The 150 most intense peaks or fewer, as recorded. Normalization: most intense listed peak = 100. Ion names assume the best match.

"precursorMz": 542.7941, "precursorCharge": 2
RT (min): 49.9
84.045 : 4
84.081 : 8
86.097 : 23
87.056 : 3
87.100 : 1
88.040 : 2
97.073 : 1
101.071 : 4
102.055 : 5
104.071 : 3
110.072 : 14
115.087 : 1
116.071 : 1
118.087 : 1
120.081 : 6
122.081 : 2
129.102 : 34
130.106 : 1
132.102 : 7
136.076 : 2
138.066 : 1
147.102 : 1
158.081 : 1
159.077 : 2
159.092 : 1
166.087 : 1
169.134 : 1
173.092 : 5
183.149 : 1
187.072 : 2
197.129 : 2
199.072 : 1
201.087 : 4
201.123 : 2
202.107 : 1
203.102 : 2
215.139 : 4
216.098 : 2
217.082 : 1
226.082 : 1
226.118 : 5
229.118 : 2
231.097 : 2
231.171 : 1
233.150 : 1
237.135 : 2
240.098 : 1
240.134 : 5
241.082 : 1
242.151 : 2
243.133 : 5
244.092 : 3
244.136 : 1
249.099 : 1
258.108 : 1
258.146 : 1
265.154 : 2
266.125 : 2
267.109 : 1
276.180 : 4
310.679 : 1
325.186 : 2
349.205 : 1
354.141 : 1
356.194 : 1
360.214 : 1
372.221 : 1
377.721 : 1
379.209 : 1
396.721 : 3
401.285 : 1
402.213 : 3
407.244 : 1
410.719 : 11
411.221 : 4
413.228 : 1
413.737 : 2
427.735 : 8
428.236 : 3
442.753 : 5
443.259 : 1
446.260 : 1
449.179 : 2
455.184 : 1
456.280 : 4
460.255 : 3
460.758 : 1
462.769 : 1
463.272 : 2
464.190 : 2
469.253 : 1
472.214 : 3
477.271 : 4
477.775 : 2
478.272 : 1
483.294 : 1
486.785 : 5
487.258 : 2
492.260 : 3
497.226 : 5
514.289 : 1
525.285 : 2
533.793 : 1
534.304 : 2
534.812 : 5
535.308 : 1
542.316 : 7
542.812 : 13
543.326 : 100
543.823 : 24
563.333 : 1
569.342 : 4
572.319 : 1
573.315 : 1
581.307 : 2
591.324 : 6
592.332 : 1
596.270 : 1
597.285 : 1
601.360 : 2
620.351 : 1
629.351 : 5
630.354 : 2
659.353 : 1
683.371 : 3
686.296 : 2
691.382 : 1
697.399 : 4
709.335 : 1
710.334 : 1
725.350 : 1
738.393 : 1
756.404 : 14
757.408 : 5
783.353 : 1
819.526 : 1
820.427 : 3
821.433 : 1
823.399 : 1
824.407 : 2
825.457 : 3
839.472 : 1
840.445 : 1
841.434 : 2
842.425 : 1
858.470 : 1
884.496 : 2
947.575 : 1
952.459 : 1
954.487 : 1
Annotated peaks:
* 166.087 = y1
* 265.154 = y2
* 402.213 = y3
* 572.319 = y5
* 659.353 = y6
* 756.404 = y7
* 884.496 = y8
* 442.753 = y8^2+
* 201.087 = b2
* 683.371 = b7
* 820.427 = b8
* 410.719 = b8^2+
* 460.255 = b9^2+
* 738.393 = y7-H2O
* 173.092 = a2
* 533.793 = prec-H2O^2+
* 240.134 = internal-SGI-H2O
* 258.146 = internal-SGI
* 591.324 = internal-PSGIHV
* 84.045 = imm E-H2O
* 84.081 = imm K-NH3
* 86.097 = imm L/I
* 102.055 = imm E
* 110.072 = imm H
* 120.081 = imm F
* 87.100 = imm L/I isotope
* 411.221 = b8^2+ isotope
* 443.259 = y8^2+ isotope
* 460.758 = b9^2+ isotope
* 592.332 = internal-PSGIHV isotope
* 757.408 = y7 isotope
* 821.433 = b8 isotope
Putative IDs:
1. AEKPSGIHVF (99%)
PTMs: none | Calculated monoisotopic mass: 1083.5713 Da | Source protein: DBH-like monooxygenase protein 1 (MOXD1, Q6UVY6) | Taxon: Homo sapiens

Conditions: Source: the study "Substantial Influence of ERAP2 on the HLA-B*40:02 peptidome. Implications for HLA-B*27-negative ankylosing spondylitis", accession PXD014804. Sample origin: Homo sapiens. Conditions of this sample: strain: HMy2.C1R transfected with HLA-B*40:02; material: B lymphoblastoid cells; extract: HLA class I-bound peptides (W6/32 immunoaffinity, acid elution). The spectra come from peptides that were not subjected to protease digestion. These are HCD spectra acquired on Q Exactive.